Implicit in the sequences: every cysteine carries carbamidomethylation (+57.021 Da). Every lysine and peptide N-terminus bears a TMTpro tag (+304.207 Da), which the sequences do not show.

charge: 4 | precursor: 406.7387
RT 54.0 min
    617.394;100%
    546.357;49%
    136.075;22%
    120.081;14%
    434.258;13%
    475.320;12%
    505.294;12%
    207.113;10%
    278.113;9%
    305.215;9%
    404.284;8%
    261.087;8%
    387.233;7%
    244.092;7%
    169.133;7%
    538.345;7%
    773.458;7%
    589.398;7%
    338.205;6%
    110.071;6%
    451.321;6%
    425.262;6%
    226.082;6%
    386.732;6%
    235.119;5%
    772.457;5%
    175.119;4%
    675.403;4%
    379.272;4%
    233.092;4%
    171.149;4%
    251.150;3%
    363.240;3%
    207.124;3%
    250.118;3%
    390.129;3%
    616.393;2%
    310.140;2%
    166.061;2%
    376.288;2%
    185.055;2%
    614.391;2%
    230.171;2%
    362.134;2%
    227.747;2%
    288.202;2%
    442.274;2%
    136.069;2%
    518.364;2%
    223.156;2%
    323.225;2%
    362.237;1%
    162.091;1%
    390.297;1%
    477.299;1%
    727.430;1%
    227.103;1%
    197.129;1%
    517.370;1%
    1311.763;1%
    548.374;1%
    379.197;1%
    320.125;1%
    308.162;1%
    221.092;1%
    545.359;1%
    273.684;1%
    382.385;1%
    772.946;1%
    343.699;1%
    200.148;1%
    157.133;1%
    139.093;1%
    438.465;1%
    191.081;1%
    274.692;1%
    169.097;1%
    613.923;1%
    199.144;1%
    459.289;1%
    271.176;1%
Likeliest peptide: EALSFPHLHLR, secure
Modifications: only the fixed ones; Molecular formula: C69[13C]7H119N19[15N]2O18; Precursor mass error: +2.4 ppm; Share of listed intensity explained: 21%; Cleavages seen: 8 of 10; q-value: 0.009; Protein match: Histone-lysine N-methyltransferase 2A (KMT2A, Q03164); Location: 2363-2373; Residues whose order the peaks leave open: L3-F5
Annotated peaks:
110.071: H immonium
120.081: F immonium
175.119: y1
271.176: y2-NH3
288.202: y2
305.215: cleaved tag
338.205: y5++
386.732: y6++
425.262: y3
434.258: b1
477.299: a2
505.294: b2
538.345: y4
675.403: y5
772.457: y6

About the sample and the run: Source organism: Homo sapiens. Experimental condition: material: cells. Digestion protease: trypsin. These are HCD spectra.